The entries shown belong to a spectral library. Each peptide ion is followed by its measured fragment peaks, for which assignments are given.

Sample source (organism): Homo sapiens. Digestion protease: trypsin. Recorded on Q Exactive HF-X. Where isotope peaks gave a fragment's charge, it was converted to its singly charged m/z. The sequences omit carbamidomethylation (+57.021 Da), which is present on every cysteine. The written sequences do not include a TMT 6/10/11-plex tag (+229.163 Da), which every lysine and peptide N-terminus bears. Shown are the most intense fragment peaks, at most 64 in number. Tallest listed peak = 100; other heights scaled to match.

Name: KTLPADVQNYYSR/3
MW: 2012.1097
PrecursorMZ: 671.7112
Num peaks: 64
101.071 12 imm Q
110.072 30
112.087 8 imm R-NH3
136.076 22 imm Y
158.093 12 y1-NH3
173.150 9
175.119 66 y1
230.171 82 cleaved tag
248.181 6
284.125 8 int. PAD
343.253 10
345.225 8
370.225 8
376.277 12
393.234 9
425.741 10
462.232 7
474.268 6
480.314 15
559.435 10 a1
587.430 12 b1
594.358 28
607.331 14
611.384 17
644.451 8
660.482 24 a2
688.477 43 b2
694.422 11
702.323 6 y5
705.389 8
722.417 45
729.541 8
740.446 13
773.567 59 a3
801.562 32 b3
823.484 6
830.382 7 y6
833.448 12
851.478 22
922.515 11
929.448 13 y7
978.496 15
1044.478 7 y8
1084.680 56 b6
1091.580 9
1138.653 6
1162.617 7
1183.750 8 b7
1209.691 13
1212.568 30 y10
1308.760 15
1311.808 10 b8
1405.789 17
1422.849 6
1425.851 7 b9
1551.888 9
1698.860 7
1783.942 6
1838.996 10 b12
1840.977 6
1855.993 44
1859.001 23
1995.103 8
2013.118 100 precursor
Estimated confidence: 99%

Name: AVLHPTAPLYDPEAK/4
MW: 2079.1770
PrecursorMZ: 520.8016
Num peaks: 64
102.055 8 imm E
110.072 100 imm H
136.076 33 imm Y
173.129 10
175.119 8
181.098 6
183.150 12
199.108 17
201.124 6
211.145 7
214.452 8
227.103 11
230.171 58 cleaved tag
252.110 6
252.135 6
272.172 10
301.208 7 b1
371.241 9
376.277 32 y1
400.277 16 b2
433.298 53
447.314 52 y2
457.299 31
470.310 11
489.236 9 int. PLYD
508.809 6 b8²⁺
513.361 44 b3
528.372 14
546.383 24
556.367 43
558.346 8 y3-H2O
576.357 25 y3
607.369 9
622.426 11 a4
624.368 6
650.421 56 b4
655.436 22
673.410 29 y4
683.441 9
721.413 20
745.499 9
768.520 5
792.450 20
804.494 6
830.511 27 b6-H2O
844.568 11
848.520 11 b6
873.553 7
875.532 8
901.548 33 b7-H2O
905.536 11
919.559 22 b7
1030.632 53
1040.640 9
1042.584 9
1101.703 5 a9
1129.696 7 b9
1359.895 15
1387.891 100
1496.955 40
1524.951 60
1625.998 15
1653.993 68
1767.078 10
Estimated confidence: 99%

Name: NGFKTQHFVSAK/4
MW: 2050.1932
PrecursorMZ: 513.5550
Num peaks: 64
101.071 6 imm Q
102.055 3
110.072 76 imm H
119.082 2
120.081 43 imm F
136.076 5
158.093 2
173.150 2
175.119 5
188.160 2
212.103 2
219.150 7
221.104 2
230.171 33 cleaved tag
247.108 2
248.181 6
257.141 3 int. HF-CO
285.136 3 int. HF
330.271 2
343.255 2
344.214 2 b1
350.761 2
376.277 25 y1
401.235 6 b2
401.253 2
441.303 2
447.314 13 y2
453.819 3
475.342 2
489.811 4
494.803 4 b5-H2O²⁺
495.305 5
510.361 2
520.310 2 a3
534.346 50 y3
633.415 25 y4
780.484 7 y5
807.499 2
877.567 4 a4
905.563 28 b4
934.626 16
963.623 26
978.546 3
979.617 5
1006.611 33 b5
1023.637 13
1047.710 4
1062.649 2
1088.615 2
1090.641 6
1106.675 46 a6
1116.663 9 b6-H2O
1134.670 100 b6
1226.713 4
1228.743 4
1243.734 30 a7
1246.770 2
1253.708 2 b7-H2O
1271.729 25 b7
1390.804 3
1994.227 3
2050.946 2
2053.030 4
2409.567 4
Estimated confidence: 99%

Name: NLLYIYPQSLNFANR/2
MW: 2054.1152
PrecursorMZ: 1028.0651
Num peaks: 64
101.071 4 imm Q
110.072 18
115.087 3
120.081 16 imm F
136.076 16 imm Y
138.055 4
155.127 4
156.124 4
158.137 4
159.092 3
169.134 3
173.150 9
175.120 16 y1
175.157 5
176.160 5
186.153 7
188.160 8
197.129 3
201.124 3 int. SL
214.035 6
226.119 9 int. PQ
229.167 3
230.171 100 cleaved tag
247.198 3
248.182 17
261.121 3
272.136 4 y2-NH3
287.196 3
295.141 3 int. PQS-H2O
313.151 5 int. PQS
313.245 3
316.219 8 a1
343.255 4
344.214 44 b1
345.198 3
358.229 4
376.277 12
429.303 18 a2
457.299 39 b2
507.268 3 y4
536.307 5
542.388 5 a3
570.383 37 b3
631.363 4
705.452 6 a4
733.447 33 b4
744.448 9
846.532 18 b5
857.532 9
897.400 3
1009.595 10 b6
1043.599 4
1046.541 20 y9
1157.640 3
1203.700 3
1209.605 14 y10
1322.689 11 y11
1485.752 13 y12
1598.837 7 y13
1642.130 4
1898.001 9
1901.011 4
2055.134 12 precursor
2251.168 3
Estimated confidence: 99%